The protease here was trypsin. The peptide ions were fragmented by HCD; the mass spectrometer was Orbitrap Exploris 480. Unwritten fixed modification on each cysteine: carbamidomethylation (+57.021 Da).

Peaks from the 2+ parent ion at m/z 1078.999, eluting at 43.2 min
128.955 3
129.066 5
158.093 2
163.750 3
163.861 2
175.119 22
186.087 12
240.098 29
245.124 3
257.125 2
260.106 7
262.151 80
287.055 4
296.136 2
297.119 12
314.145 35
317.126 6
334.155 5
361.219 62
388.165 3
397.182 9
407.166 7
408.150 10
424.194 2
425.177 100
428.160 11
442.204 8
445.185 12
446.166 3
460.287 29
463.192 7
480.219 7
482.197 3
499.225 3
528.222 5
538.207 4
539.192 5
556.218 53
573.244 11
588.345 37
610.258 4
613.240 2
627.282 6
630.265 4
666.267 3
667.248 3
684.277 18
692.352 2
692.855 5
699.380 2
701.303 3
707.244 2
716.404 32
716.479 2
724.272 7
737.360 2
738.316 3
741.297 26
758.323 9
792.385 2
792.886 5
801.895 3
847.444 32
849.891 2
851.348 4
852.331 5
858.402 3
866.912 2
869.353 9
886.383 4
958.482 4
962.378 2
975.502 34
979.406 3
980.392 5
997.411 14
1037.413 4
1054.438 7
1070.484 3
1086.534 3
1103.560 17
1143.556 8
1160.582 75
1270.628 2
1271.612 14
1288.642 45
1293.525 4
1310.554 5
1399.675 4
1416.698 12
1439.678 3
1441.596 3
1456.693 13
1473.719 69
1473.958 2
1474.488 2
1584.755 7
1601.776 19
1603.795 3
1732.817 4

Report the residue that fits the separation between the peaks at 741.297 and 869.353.
A gap of 128.056 fits glutamine (Q), residue mass 128.059.

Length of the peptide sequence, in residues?
Number of residues: 19.

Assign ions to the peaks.
175.119 y1, 262.151 y2, 361.219 y3, 460.287 y4, 588.345 y5, 716.404 y6, 847.444 y7, 975.502 y8, 1103.560 y9, 1160.582 y10, 1288.642 y11, 1416.698 y12, 1473.719 y13, 737.360 y13(2+), 1601.776 y14, 1732.817 y15, 866.912 y15(2+), 240.098 b2, 297.119 b3, 425.177 b4, 556.218 b5, 684.277 b6, 741.297 b7, 869.353 b8, 997.411 b9, 1054.438 b10, 1310.554 b12, 1441.596 b13, 158.093 y1-NH3, 245.124 y2-NH3, 699.380 y6-NH3, 958.482 y8-NH3, 1086.534 y9-NH3, 1143.556 y10-NH3, 1270.628 y11-H2O, 1271.612 y11-NH3, 1399.675 y12-NH3, 1456.693 y13-NH3, 1584.755 y14-NH3, 792.385 y14-H2O(2+), 792.886 y14-NH3(2+), 858.402 y15-NH3(2+), 407.166 b4-H2O, 408.150 b4-NH3, 538.207 b5-H2O, 539.192 b5-NH3, 666.267 b6-H2O, 667.248 b6-NH3, 724.272 b7-NH3, 851.348 b8-H2O, 852.331 b8-NH3, 979.406 b9-H2O, 980.392 b9-NH3, 1037.413 b10-NH3, 1293.525 b12-NH3, 397.182 a4, 528.222 a5, 1070.484 prec-NH3(2+), 186.087 QG internal, 257.125 QQ internal, 260.106 QM internal, 314.145 QGQ internal, 317.126 GQM internal, 388.165 QMQ internal, 442.204 QGQQ internal, 445.185 QGQM internal

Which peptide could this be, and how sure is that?
[-17.0265]-QQGQMQGQQGQQMQQVVSR - confident

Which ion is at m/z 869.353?
m/z: 869.353 | Ion: b8 | Description: the first 8 residues (QQGQMQGQ), charge 1+

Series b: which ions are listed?
b2, b3, b4, b5, b6, b7, b8, b9, b10, b12 and b13.

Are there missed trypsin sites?
Missed sites: 0.

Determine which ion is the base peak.
For m/z 425.177, the assignment is b4: the first 4 residues (QQGQ), charge 1+.